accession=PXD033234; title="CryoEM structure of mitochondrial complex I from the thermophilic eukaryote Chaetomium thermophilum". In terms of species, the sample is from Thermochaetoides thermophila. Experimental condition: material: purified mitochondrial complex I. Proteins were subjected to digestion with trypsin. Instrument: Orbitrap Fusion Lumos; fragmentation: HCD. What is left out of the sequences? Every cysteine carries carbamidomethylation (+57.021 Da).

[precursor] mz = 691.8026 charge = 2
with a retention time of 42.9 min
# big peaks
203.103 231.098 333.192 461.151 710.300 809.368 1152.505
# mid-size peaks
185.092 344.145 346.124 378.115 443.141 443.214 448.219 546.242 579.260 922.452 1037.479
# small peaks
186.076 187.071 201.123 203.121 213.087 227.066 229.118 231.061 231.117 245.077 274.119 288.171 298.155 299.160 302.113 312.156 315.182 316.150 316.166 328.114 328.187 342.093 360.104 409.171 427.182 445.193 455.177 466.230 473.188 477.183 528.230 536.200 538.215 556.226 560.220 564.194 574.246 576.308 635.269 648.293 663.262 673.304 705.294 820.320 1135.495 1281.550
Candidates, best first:
1. TEDDIVMMDWK (99%)
Mods: none
Theoretical neutral mass: 1381.5894 Da
Mass error: +0.9 ppm
Share of listed intensity explained: 85%
Bonds covered: 9 of 10
Source protein: Putative lipid-binding protein (CTHT_0056130, G0SC68)
Residues: 290-300
Labelled peaks:
201.123  int(DI-CO)
203.103  a2
203.121  int(VM-CO)
213.087  b2-H2O
227.066  int(ED-H2O)
229.118  int(DI)
231.061  int(DD)
231.098  b2
231.117  int(VM)
245.077  int(ED)
274.119  int(DW-CO)
302.113  int(DW)
315.182  y2-H2O
316.166  y2-NH3
328.114  b3-H2O
328.187  int(DIV)
333.192  y2
342.093  int(EDD-H2O)
344.145  int(DDI)
346.124  b3
360.104  int(EDD)
378.115  int(MMD)
443.141  b4-H2O
443.214  int(DDIV)
448.219  y3
461.151  b4
473.188  int(EDDI)
477.183  int(VMMD)
556.226  b5-H2O
564.194  int(MMDW)
579.260  y4
673.304  b6
710.300  y5
809.368  y6
922.452  y7
1037.479  y8
1152.505  y9
1281.550  y10